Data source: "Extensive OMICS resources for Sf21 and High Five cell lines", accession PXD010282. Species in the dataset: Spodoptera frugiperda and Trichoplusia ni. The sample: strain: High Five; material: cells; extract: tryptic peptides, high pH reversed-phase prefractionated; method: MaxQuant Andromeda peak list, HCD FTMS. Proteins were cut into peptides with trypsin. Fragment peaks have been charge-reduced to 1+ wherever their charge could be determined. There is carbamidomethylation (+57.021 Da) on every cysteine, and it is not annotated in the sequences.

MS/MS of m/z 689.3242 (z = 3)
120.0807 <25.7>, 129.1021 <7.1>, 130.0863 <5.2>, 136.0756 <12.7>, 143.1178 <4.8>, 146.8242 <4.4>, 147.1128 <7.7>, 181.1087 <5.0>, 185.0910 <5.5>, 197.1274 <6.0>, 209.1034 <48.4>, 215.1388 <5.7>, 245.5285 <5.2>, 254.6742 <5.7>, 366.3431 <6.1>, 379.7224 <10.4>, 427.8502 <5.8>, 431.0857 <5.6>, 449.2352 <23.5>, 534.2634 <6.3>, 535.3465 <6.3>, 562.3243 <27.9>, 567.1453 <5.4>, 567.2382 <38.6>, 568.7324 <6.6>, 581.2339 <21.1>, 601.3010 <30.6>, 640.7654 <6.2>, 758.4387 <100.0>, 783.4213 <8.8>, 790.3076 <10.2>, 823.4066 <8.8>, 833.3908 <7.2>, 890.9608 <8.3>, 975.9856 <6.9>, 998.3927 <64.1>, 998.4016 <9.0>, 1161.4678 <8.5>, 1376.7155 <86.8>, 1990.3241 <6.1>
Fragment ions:
m/z 120.0807: F immonium
m/z 129.1021: y1-H2O
m/z 130.0863: y1-NH3
m/z 136.0756: Y immonium
m/z 147.1128: y1
m/z 181.1087: a2
m/z 197.1274: PV internal
m/z 209.1034: b2
m/z 379.7224: y8^2+
m/z 449.2352: y5
m/z 534.2634: b5
m/z 562.3243: y6
m/z 581.2339: b10^2+
m/z 758.4387: y8
m/z 823.4066: y15^2+
m/z 998.3927: b9
m/z 1161.4678: b10
Proposed sequence: HAPDIHN[Ammonia-loss]DDYFPVLGASSK, leaning
Measured neutral mass: 2064.951 Da